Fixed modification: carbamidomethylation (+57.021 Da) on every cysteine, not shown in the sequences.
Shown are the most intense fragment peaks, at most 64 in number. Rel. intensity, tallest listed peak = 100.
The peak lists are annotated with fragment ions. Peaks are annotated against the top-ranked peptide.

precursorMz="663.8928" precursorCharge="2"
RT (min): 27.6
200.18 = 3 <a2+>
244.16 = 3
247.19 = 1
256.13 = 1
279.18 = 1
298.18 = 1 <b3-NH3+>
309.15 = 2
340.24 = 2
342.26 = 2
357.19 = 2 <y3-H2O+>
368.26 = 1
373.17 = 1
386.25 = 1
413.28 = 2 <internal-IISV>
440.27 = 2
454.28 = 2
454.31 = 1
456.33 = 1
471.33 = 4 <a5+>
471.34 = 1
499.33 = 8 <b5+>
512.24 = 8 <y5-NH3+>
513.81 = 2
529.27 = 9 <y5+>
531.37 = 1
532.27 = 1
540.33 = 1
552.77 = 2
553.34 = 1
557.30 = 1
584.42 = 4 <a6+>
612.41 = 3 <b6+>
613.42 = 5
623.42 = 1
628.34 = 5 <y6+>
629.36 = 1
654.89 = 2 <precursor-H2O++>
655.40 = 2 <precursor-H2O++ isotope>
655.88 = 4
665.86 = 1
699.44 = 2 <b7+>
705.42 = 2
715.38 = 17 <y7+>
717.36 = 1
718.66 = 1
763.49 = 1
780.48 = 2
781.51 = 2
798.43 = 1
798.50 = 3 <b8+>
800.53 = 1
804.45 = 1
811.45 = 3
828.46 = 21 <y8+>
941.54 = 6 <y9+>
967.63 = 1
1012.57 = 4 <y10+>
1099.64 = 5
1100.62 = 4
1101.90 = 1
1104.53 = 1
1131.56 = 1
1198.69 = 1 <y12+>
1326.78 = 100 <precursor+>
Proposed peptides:
1) KVSAIISVPGEAR | confident, 99%
Formula: C58H103N17O18
Bonds covered: 7 of 12
From protein: Excinuclease ABC subunit A (BruAb1_0841, Q57DS6)
Residues: 95-107
Species: Brucella abortus
Observed mass: 1325.771 Da

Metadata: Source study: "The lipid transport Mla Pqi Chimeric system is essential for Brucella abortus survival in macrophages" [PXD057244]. Taxon: Brucella abortus. Conditions of this sample: material: cell lysate; extract: Strep-tag affinity pull-down of MpcA (MagStrep XT beads). Proteolysis was carried out with trypsin. MS instrument: timsTOF Pro.